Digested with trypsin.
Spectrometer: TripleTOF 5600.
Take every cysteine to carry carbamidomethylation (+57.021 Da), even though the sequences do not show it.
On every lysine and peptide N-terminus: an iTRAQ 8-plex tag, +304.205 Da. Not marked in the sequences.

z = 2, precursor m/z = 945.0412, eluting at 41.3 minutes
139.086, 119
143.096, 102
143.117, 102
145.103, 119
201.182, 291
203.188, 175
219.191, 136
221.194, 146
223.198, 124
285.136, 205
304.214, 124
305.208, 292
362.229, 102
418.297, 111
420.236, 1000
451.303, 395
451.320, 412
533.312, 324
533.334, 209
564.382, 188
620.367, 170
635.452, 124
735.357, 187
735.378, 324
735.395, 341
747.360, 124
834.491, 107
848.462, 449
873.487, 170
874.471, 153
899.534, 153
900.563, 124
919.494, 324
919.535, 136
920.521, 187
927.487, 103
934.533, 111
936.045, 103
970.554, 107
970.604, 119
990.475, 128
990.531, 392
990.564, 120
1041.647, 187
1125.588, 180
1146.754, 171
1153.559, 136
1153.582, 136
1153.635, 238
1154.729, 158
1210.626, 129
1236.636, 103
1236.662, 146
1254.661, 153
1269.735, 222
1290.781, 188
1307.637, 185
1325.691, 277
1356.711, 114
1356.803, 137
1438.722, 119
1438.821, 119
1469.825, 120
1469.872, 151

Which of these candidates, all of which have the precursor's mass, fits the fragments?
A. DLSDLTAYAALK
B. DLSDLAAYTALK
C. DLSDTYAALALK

It is B, DLSDLAAYTALK.

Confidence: 99%
Peaks accounted for:
- 420.236: b1+
- 451.320: y1+
- 533.334: b2+
- 620.367: b3+
- 635.452: y3+
- 735.378: b4+
- 848.462: b5+
- 899.534: y5+
- 919.494: b6+
- 936.045: p-H2O++
- 970.604: y6+
- 990.531: b7+
- 1153.582: b8+
- 1154.729: y8+
- 1236.636: b9-H2O+
- 1254.661: b9+
- 1269.735: y9+
- 1325.691: b10+
- 1469.872: y11+